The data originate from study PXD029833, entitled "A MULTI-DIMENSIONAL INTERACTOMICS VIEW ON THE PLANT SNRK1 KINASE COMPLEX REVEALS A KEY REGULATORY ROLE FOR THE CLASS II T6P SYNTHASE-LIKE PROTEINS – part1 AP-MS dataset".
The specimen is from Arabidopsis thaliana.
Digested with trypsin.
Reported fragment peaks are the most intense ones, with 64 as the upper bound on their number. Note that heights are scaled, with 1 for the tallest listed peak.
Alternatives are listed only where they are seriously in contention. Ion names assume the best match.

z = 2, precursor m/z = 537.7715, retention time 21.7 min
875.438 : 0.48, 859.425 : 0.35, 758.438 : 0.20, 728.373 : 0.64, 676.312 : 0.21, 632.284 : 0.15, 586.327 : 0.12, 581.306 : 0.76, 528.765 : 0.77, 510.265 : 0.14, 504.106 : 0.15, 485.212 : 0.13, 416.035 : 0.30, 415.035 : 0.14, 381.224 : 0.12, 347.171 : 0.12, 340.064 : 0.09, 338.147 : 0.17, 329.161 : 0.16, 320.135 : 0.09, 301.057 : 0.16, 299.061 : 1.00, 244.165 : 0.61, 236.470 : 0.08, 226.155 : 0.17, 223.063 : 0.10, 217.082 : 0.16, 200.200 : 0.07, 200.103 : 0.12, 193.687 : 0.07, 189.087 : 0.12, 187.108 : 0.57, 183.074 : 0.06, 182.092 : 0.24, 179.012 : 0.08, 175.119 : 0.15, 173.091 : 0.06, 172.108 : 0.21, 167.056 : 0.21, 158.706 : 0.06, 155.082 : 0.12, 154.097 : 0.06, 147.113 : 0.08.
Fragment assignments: 147.113 is y1+, 244.165 is y2+, 381.224 is y3+, 510.265 is y4+, 581.306 is y5+, 728.373 is y6+, 875.438 is y7+, 200.103 is b2+, 347.171 is b3+, 226.155 is y2-H2O+, 182.092 is b2-H2O+, 183.074 is b2-NH3+, 329.161 is b3-H2O+, 676.312 is b6-H2O+, 172.108 is a2+, 528.765 is precursor-H2O++, 320.135 is internal AEH-H2O, 338.147 is internal AEH, 485.212 is internal FAEH
Match: QAFFAEHPK
Confidence in the match: secure
Modifications: none | Formula: C51H71N13O13 | Precursor error: -0.9 ppm | Cleavages seen: 7 of 8 | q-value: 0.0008